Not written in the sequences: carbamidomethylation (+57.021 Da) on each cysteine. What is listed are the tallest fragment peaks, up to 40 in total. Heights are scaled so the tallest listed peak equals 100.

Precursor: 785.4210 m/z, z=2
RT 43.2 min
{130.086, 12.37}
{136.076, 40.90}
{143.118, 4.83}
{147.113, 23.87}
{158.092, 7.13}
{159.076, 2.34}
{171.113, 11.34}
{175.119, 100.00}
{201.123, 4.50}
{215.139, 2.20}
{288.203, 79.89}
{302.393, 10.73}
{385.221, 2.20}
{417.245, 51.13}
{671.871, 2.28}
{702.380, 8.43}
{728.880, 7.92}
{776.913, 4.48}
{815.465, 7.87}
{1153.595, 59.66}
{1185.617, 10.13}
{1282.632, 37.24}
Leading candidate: LN[+0.9840]RQNQIAVDEIR
ID confidence: 0.85
Competing matches: LNRQ[+0.9840]NQIAVDEIR (confidence 0.05); LNRQNQ[+0.9840]IAVDEIR (confidence 0.05)
Modified residues: deamidation on N2
Formula: C65H112N22O23
Calculated monoisotopic mass: 1568.8271 Da
Mass error: +0.2 ppm
Matched intensity: 81%
Cleavages seen: 7 of 12
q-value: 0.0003
Source protein: Myeloperoxidase (MPO, P05164)
Residues: 557-569
Taxon: Homo sapiens
Precursor neutral mass: 1568.827 Da
Order taken from the database: N2-R3, Q4-Q6, A8-D10
Peaks accounted for, assuming the first: y_1 (175.12) | y_2 (288.20) | y_3 (417.25) | y_6 (702.38) | y_7 (815.47) | y_10 (1185.62) | y_12++ (728.88) | b_3 (385.22) | b_10 (1153.60) | b_11 (1282.63) | y_1-NH3 (158.09) | a_2 (201.12) | p-NH3++ (776.91) | int AV-CO (143.12) | int AV (171.11)

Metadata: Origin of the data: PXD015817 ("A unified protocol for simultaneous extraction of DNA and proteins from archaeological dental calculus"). The sample originates from Homo sapiens. Conditions of this sample: material: archaeological dental calculus. Protein cleavage by trypsin. Instrument | Q Exactive.